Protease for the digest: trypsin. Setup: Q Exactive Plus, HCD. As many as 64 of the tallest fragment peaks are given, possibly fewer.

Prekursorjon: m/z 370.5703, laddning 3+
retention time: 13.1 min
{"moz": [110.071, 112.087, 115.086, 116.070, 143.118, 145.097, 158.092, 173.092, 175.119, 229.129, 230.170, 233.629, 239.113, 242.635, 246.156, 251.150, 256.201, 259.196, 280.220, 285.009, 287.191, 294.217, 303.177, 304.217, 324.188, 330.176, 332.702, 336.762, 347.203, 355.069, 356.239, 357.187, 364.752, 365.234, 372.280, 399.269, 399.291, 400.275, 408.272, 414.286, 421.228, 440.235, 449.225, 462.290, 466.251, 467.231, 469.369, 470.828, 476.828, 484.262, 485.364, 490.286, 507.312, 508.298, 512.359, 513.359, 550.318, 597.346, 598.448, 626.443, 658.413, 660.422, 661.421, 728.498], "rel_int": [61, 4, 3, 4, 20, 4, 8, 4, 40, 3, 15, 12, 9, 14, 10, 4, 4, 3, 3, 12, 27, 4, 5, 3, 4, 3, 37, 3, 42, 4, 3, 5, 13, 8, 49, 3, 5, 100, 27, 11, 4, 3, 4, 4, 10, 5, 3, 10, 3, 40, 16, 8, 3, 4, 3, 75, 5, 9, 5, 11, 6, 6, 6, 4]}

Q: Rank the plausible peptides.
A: (tmt)-GILIHTAR
Conf.: 99%

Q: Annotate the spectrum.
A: 110.071 imm. H; 112.087 imm. R-NH3; 145.097 int. TA-CO; 158.092 y_1-NH3; 173.092 int. TA; 175.119 y_1; 229.129 y_2-NH3; 230.170 whole tag; 233.629 y_4-H2O++; 239.113 int. HT; 242.635 y_4++; 246.156 y_2; 251.150 int. IH; 259.196 a_1; 287.191 b_1; 330.176 y_3-NH3; 347.203 y_3; 372.280 a_2; 400.275 b_2; 466.251 y_4-H2O; 467.231 y_4-NH3; 484.262 y_4; 485.364 a_3; 513.359 b_3; 597.346 y_5; 598.448 a_4; 626.443 b_4

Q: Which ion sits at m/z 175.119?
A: The annotation at m/z 175.119 is y_1, which stands for the last residue (R), charge 1+.

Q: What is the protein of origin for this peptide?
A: Monooxygenase-like protein (CTHT_0060950, G0SF64, Chaetomium thermophilum), residues 178 to 185.

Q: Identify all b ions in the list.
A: b1, b2, b3 and b4.

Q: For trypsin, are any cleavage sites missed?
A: No site was missed.